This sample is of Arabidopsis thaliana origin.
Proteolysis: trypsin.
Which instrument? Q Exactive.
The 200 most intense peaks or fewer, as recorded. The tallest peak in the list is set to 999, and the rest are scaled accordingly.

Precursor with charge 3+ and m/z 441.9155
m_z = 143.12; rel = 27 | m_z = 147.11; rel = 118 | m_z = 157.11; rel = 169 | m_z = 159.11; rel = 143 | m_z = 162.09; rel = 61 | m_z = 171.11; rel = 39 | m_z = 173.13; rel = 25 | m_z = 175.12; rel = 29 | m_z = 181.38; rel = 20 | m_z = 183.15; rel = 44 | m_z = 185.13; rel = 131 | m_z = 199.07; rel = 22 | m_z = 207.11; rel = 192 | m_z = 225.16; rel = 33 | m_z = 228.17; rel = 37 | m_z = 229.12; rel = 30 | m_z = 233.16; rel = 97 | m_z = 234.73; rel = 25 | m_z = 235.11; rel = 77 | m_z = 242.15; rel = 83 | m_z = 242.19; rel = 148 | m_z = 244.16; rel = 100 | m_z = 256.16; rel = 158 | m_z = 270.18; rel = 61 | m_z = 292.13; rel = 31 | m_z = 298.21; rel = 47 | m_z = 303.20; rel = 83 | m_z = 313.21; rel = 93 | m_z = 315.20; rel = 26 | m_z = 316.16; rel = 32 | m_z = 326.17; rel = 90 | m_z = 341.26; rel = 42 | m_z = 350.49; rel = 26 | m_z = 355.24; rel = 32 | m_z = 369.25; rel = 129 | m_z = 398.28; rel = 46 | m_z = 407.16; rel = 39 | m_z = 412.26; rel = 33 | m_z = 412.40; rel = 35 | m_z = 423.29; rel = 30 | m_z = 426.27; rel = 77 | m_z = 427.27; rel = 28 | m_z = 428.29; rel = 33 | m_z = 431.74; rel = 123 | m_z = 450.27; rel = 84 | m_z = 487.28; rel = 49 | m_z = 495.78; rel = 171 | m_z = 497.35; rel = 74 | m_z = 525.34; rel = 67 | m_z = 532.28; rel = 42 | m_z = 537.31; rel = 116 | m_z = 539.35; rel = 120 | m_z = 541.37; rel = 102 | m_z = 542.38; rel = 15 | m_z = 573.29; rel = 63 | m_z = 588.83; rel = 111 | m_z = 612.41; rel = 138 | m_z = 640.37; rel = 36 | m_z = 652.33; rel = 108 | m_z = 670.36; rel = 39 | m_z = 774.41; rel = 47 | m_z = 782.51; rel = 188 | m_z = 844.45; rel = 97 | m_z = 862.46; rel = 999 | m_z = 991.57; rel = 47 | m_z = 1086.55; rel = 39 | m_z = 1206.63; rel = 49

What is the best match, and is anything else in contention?
1) FSVKPLDSFGVK, 99%

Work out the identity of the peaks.
y1 147.11 | y3 303.20 | y4 450.27 | y5 537.31 | y6 652.33 | y8 862.46 | y8 2+ 431.74 | y9 2+ 495.78 | y11 2+ 588.83 | b2 235.11 | y2-H2O 228.17 | y8-H2O 844.45 | y9-NH3 2+ 487.28 | b3-H2O 316.16 | a2 207.11 | int. LD 229.12 | int. SFG 292.13 | int. PLD 326.17 | int. SVKP 412.26
Likely also present: VGLALALKP, 2+, precursor 441.29. Ions: y2 244.16 | b3 270.18 | b6 525.34 | y5 541.37 | y6 612.41 | y8 782.51